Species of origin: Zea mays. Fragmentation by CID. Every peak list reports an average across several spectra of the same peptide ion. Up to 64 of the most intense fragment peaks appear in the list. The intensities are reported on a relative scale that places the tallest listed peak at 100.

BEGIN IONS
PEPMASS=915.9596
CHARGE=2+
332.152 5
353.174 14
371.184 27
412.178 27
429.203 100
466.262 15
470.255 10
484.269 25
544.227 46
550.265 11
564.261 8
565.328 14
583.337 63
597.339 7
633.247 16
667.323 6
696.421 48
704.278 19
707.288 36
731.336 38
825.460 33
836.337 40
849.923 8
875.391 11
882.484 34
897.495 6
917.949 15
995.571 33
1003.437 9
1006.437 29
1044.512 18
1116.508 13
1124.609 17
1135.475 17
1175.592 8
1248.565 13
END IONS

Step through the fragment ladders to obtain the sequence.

Precursor neutral mass is 1829.905 Da (m/z 915.9596, charge state 2+).

The y ions, taken from the C-terminus, build up from water plus a proton (19.018):
y? 332.152: +313.134 = residues not identified by this step
y? 429.203: +97.051 = P
y? 544.227: +115.024 = D
y? 707.288: +163.061 = Y
y? 836.337: +129.049 = E
y? 1006.437: +170.100 = a gap consistent with A + V, or G + L/I
y? 1135.475: +129.038 = E
y? 1248.565: +113.090 = L/I
Going from the last y ion to the whole peptide (MH+): 582.35 = residues not identified by this step

b series, reading in from the N-terminus, initial value a proton (1.007):
b? 371.184: +370.177 = residues not identified by this step
b? 484.269: +113.085 = L/I
b? 583.337: +99.068 = V
b? 696.421: +113.084 = L/I
b? 825.460: +129.039 = E
b? 882.484: +57.024 = G
b? 995.571: +113.087 = L/I
b? 1124.609: +129.038 = E

These singly charged ions give only part of the sequence: [gap 370.177]LVLEGLEYDP[gap 313.134]. L = Leu or Ile.

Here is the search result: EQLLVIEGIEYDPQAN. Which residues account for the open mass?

370.177: EQL, 370.185 by calculation
313.134: QAN, 313.139 by calculation
Its calculated mass is 1829.905 Da, and the precursor gives 1829.905.

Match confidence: 0.99
Peak assignments: 332.152 y3, 353.174 b3-H2O, 371.184 b3, 412.178 y4-NH3, 429.203 y4, 466.262 b4-H2O, 484.269 b4, 544.227 y5, 565.328 b5-H2O, 583.337 b5, 696.421 b6, 707.288 y6, 825.460 b7, 836.337 y7, 882.484 b8, 995.571 b9, 1006.437 y9, 1124.609 b10, 1135.475 y10, 1248.565 y11